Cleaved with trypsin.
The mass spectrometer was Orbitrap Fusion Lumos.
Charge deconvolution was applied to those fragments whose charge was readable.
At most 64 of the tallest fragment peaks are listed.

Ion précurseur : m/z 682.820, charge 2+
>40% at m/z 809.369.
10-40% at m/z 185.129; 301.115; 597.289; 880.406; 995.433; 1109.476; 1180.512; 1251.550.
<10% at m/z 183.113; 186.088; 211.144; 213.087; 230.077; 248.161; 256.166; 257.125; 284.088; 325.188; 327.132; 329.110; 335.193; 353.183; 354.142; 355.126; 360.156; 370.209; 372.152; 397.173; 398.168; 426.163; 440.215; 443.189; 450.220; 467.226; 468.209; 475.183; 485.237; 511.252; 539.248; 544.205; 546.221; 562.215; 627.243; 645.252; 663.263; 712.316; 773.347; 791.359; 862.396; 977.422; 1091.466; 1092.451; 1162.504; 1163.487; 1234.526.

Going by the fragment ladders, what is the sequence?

With m/z 682.820 and charge 2+, the precursor has a neutral mass of 1363.625 Da.

From the C-terminus, the y series, with water plus one proton (19.018) as its origin:
y2 248.161: +229.143 = a gap that may be K + T (this step gives no order)
y3 335.193: +87.032 = S
y4 450.220: +115.027 = D
y5 597.289: +147.069 = F
y6 712.316: +115.027 = D
y7 809.369: +97.053 = P
y8 880.406: +71.037 = A
y9 995.433: +115.027 = D
y10 1109.476: +114.043 = N
y11 1180.512: +71.036 = A
y12 1251.550: +71.038 = A
Subtract the last y ion from the whole peptide (MH+): 113.08 = L/I

Beginning at a proton (1.007), read the b ions from the N-terminus:
b2 185.129: +184.122 = a gap that may be A + L/I (this step gives no order)
b3 256.166: +71.037 = A
b4 370.209: +114.043 = N
b5 485.237: +115.028 = D

Sequence with mass gaps: LAANDAPDFDS<gap 229.143>. Each L may be isoleucine.

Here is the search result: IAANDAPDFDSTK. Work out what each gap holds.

The gap of 229.143 is TK, calculated 229.143.
The whole peptide comes to 1363.626 Da, against 1363.625 measured.

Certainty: secure
Peak identities: 809.369 y7 | 880.406 y8 | 1180.512 y11 | 185.129 b2 | 995.433 y9 | 1109.476 y10 | 301.115 int AND | 597.289 y5 | 1251.550 y12 | 475.183 int PDFD | 335.193 y3 | 372.152 int AAND | 256.166 b3 | 791.359 y7-18 | 468.209 b5-17 | 450.220 y4 | 1163.487 y11-17 | 712.316 y6 | 230.077 int ND | 1092.451 y10-17 | 186.088 int AN | 1234.526 y12-17 | 562.215 int PDFDS | 485.237 b5 | 213.087 int PD | 257.125 int AAN | 398.168 int NDAP | 360.156 int PDF | 248.161 y2 | 862.396 y8-18 | 1162.504 y11-18 | 977.422 y9-18 | 1091.466 y10-18 | 663.263 int PDFDST | 353.183 b4-17 | 370.209 b4 | 539.248 b6-17 | 467.226 b5-18